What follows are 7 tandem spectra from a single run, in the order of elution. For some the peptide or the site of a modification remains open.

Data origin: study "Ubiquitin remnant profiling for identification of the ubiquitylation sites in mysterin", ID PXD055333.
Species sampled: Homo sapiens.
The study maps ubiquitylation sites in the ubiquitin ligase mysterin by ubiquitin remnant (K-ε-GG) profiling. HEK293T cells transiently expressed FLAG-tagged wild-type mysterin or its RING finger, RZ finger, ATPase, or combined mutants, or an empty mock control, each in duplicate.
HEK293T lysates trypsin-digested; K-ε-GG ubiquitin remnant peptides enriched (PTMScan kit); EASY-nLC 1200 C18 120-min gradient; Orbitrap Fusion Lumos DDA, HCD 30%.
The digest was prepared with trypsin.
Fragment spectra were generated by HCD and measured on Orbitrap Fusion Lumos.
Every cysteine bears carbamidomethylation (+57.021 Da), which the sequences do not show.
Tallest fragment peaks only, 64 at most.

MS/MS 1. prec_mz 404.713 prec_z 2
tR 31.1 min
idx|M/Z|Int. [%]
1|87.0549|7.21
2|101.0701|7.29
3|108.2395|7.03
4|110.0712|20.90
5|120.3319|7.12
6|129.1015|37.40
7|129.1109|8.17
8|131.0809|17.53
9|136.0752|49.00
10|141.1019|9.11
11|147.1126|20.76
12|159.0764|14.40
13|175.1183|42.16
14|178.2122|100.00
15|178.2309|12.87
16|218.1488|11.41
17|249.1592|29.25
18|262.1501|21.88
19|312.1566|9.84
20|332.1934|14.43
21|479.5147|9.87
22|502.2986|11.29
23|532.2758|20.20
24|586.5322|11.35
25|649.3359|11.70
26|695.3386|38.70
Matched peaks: no assignments
Sequences that fit: no peptide assigned

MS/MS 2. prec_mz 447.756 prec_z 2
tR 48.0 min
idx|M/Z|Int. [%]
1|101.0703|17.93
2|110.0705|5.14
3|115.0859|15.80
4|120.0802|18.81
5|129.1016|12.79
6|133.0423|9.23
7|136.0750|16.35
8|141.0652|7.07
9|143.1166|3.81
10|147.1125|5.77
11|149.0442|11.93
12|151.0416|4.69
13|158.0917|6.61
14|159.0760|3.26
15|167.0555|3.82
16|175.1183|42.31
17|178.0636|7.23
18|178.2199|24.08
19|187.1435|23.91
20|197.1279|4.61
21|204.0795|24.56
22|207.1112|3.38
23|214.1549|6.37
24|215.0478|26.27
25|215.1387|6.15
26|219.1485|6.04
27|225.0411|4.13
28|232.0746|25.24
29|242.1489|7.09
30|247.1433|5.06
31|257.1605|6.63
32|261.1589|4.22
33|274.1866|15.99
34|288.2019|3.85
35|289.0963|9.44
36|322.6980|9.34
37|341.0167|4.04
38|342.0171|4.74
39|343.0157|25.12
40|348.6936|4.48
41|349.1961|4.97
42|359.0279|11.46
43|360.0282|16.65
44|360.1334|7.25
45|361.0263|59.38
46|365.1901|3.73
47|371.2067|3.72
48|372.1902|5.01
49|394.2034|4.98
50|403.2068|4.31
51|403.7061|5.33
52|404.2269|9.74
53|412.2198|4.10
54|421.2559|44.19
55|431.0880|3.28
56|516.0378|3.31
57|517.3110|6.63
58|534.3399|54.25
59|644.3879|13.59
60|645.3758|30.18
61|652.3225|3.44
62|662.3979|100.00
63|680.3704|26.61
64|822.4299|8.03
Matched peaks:
m/z 175.1183: y1
m/z 288.2019: y2
m/z 517.3110: y4
m/z 680.3704: y5
m/z 215.1387: b2
m/z 158.0917: y1-NH3
m/z 197.1279: b2-H2O
m/z 187.1435: a2
m/z 101.0703: Imm-Q
m/z 136.0750: Imm-Y
Sequences that fit:
1. TLYTQIR (weak, 40%)
Probably mixed in: ACQIFVR (2+, m/z 447.24): b2 232.0746, y2 274.1866, b3 360.1334, y3 421.2559, y4 534.3399, y5 662.3979, y6 822.4299

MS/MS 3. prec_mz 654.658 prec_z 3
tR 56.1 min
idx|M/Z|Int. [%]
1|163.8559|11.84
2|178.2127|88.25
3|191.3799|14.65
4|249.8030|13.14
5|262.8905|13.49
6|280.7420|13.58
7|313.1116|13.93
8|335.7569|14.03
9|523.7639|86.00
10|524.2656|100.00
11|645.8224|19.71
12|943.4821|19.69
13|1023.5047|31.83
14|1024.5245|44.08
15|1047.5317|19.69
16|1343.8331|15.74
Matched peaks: no assignments
Sequences that fit: unidentified

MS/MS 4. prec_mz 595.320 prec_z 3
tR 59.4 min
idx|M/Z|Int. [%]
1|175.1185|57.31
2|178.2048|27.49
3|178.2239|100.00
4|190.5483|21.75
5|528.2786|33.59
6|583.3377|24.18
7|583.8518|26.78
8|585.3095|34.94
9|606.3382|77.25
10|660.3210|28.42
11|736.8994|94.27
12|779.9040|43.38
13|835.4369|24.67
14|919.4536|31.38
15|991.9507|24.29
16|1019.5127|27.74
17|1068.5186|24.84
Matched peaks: no assignments
Sequences that fit: unassigned

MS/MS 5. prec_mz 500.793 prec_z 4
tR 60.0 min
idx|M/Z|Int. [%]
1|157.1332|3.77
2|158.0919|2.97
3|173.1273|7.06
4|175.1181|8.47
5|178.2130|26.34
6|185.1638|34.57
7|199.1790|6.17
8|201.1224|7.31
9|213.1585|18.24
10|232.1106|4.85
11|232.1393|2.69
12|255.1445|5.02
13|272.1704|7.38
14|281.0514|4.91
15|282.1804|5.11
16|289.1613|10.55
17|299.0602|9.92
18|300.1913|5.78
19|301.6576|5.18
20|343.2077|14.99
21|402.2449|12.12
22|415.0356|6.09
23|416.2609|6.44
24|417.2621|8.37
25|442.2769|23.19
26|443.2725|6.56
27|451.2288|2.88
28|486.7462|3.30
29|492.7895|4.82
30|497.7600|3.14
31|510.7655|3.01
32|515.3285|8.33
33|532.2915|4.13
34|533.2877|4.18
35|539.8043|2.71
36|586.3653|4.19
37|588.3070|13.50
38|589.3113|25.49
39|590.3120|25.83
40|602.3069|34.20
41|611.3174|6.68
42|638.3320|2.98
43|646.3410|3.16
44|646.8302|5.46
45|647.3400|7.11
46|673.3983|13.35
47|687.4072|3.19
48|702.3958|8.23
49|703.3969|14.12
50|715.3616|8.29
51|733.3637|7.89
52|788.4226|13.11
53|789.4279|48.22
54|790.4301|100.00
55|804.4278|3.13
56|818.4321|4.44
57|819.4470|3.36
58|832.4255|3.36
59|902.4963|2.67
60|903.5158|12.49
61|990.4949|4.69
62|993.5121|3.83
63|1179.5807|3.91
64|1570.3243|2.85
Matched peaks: no assignments
Sequences that fit: no confident match

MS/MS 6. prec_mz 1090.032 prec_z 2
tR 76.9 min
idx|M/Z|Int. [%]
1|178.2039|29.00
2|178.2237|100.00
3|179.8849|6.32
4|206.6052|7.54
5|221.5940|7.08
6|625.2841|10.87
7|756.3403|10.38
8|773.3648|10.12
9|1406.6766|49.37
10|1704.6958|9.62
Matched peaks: no assignments
Sequences that fit: no reliable match

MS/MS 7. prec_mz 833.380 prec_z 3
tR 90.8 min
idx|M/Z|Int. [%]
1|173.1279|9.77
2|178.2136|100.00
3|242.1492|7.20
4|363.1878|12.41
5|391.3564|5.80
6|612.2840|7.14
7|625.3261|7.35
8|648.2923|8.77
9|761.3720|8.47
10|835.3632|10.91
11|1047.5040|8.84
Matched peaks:
m/z 363.1878: y3
m/z 835.3632: y7
m/z 1047.5040: b10
m/z 173.1279: a2
Sequences that fit:
1. SLTFVQAGQDLEENMDEDISEK (weak, 60%)